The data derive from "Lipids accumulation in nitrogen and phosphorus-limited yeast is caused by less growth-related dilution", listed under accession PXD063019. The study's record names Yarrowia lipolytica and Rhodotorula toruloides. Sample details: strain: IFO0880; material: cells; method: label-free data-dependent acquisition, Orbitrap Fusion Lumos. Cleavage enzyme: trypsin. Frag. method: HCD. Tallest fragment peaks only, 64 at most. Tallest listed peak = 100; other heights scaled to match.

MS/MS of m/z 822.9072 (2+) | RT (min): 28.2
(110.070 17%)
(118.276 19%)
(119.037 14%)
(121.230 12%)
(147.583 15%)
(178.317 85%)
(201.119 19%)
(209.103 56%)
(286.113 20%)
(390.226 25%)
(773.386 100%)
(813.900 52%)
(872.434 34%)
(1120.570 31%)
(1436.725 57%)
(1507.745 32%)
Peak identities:
ion	m/z
y_8	773.39
y_11	1120.57
y_15	1507.75
b_2	209.10
b_8	872.43
precursor-H2O++	813.90
immonium H	110.07
Peptide candidates: {"HATQSTFVPASAQSGR": "probable"}
Mods: none | Monoisotopic mass: 1643.8016 Da | Intensity explained: 55% | Backbone bonds with an ion: 4 of 15 | Neutral mass: 1643.800 Da | Cleavage: one end was not made by the enzyme | Order taken from the database: T3-S5, T6-V8, P9-R16